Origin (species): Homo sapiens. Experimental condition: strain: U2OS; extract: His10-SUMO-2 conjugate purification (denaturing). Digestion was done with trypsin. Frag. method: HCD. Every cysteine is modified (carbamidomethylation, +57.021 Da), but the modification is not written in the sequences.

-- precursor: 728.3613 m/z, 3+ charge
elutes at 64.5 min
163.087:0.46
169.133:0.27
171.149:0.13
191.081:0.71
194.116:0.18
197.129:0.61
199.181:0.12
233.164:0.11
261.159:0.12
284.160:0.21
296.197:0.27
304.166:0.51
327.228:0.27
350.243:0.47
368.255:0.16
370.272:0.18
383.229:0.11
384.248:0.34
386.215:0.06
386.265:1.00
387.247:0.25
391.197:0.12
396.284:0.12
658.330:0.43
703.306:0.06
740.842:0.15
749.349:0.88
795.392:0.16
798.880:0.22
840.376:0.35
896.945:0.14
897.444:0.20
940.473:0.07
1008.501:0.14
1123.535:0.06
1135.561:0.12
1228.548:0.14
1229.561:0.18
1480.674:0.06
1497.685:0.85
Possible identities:
1. [+43.0058]-FLSPVVPNYDNVHPNYHK	99%
Mods: carbamylation on the N-terminus | Molecular formula: C101H143N27O28 | Precursor error: +1.1 ppm | Protein match: Eukaryotic translation initiation factor 3 subunit L (EIF3L, Q9Y262) | Protein positions: 420-437 | Protein's organism: Homo sapiens | Observed mass: 2182.062 Da | Order not fixed by the main ion series: P4-V5, P7-Y9, N11-V12, P14-K18
Peaks accounted for:
163.087:0.46 "a1"
169.133:0.27 "int PV-CO"
171.149:0.13 "n/a"
191.081:0.71 "b1"
194.116:0.18 "n/a"
197.129:0.61 "int PV"
199.181:0.12 "n/a"
233.164:0.11 "n/a"
261.159:0.12 "n/a"
284.160:0.21 "int SPV"
296.197:0.27 "int PVV"
304.166:0.51 "b2"
327.228:0.27 "n/a"
350.243:0.47 "n/a"
368.255:0.16 "n/a"
370.272:0.18 "n/a"
383.229:0.11 "int SPVV"
384.248:0.34 "n/a"
386.215:0.06 "n/a"
386.265:1.00 "n/a"
387.247:0.25 "n/a"
391.197:0.12 "b3"
396.284:0.12 "n/a"
658.330:0.43 "y5"
703.306:0.06 "int PNYDNV"
740.842:0.15 "y12-NH3^2"
749.349:0.88 "y12^2"
795.392:0.16 "y6"
798.880:0.22 "y13^2"
840.376:0.35 "n/a"
896.945:0.14 "y15^2"
897.444:0.20 "y15^2 13C"
940.473:0.07 "n/a"
1008.501:0.14 "y8"
1123.535:0.06 "y9"
1135.561:0.12 "n/a"
1228.548:0.14 "n/a"
1229.561:0.18 "n/a"
1480.674:0.06 "y12-NH3"
1497.685:0.85 "y12"